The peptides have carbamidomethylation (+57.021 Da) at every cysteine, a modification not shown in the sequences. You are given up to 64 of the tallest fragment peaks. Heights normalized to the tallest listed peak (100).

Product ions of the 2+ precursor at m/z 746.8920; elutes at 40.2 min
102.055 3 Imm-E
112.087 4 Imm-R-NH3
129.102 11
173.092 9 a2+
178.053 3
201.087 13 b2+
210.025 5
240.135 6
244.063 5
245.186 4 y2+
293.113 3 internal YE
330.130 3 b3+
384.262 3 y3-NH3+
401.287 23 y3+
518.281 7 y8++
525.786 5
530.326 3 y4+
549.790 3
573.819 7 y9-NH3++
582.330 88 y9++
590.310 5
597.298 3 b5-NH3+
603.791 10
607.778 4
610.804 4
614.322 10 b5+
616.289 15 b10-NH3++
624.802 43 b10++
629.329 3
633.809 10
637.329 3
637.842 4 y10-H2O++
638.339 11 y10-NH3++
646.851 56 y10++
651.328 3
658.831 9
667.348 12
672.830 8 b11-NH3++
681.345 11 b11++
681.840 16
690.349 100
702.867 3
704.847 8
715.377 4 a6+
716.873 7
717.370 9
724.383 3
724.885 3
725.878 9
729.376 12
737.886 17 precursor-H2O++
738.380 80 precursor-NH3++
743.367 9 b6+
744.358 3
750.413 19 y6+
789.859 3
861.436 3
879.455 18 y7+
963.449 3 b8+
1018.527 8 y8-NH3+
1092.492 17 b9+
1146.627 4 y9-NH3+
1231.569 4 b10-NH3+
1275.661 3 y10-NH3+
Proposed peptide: AEEKREGYERLL (confidence 0.99)
Elemental formula: C64H105N19O22; Share of listed intensity explained: 65%; Protein match: Ferritin light chain (FTL, P02792); Location: 56-67; Residues whose order the peaks leave open: A1-E2, G7-Y8

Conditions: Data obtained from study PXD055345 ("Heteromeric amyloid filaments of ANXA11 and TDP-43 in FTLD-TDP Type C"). Organism(s): Homo sapiens. Enzyme: chymotrypsin. The instrument in this experiment was Q Exactive Plus; ions were fragmented by HCD.